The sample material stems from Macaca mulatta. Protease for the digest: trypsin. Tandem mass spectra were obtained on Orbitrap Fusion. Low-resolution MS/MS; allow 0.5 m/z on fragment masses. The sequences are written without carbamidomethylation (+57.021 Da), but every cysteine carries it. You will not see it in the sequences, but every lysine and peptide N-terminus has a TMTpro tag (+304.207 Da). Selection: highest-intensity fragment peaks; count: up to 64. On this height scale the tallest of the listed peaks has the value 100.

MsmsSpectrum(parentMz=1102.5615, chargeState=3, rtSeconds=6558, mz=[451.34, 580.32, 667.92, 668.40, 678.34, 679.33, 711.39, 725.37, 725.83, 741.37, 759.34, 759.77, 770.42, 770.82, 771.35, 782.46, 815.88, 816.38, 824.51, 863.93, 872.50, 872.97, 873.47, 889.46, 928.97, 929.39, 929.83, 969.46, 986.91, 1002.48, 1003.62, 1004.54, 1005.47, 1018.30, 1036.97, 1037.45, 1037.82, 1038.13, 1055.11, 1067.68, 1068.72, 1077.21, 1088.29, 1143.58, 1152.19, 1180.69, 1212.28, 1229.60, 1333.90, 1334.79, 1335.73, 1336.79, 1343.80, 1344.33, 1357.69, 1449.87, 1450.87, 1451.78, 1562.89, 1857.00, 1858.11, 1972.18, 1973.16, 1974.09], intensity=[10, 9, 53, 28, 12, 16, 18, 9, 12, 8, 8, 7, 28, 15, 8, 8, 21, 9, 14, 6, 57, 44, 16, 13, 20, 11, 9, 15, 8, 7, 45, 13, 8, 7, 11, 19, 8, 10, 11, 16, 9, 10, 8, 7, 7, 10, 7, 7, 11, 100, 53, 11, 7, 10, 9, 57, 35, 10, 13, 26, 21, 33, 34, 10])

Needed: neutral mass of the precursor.
3304.663 Da, which is the difference m/z − 1.00728 multiplied by 3.

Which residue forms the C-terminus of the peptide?
Lysine, symbol K.

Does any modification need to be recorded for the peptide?
Negative.

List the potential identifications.
VCNPNNPQECLLLDPGLNEIMEK [0.99]

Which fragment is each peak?
451.34 is y1, 580.32 is y2, 711.39 is y3, 824.51 is y4, 1067.68 is y6, 1180.69 is y7, 1334.79 is y9, 667.92 is y9++, 1449.87 is y10, 725.37 is y10++, 1562.89 is y11, 1152.19 is y17++, 678.34 is b3, 889.46 is b5, 1003.62 is b6, 1357.69 is b9, 815.88 is b11++, 872.50 is b12++, 1857.00 is b13, 928.97 is b13++, 1972.18 is b14, 986.91 is b14++, 1004.54 is b6 M+1, 1068.72 is y6 M+1, 1335.73 is y9 M+1, 1450.87 is y10 M+1, 1858.11 is b13 M+1, 1973.16 is b14 M+1

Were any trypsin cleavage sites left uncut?
No missed sites.

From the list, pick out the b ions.
b3, b5, b6, b9, b11, b12, b13 and b14.

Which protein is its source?
Angiotensin-converting enzyme (ACE2, B6DUE7), residues 132 to 154 (shared; other genes: 1).

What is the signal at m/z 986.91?
m/z 986.91 = b14++; the first 14 residues (VCNPNNPQECLLLD), charge 2+.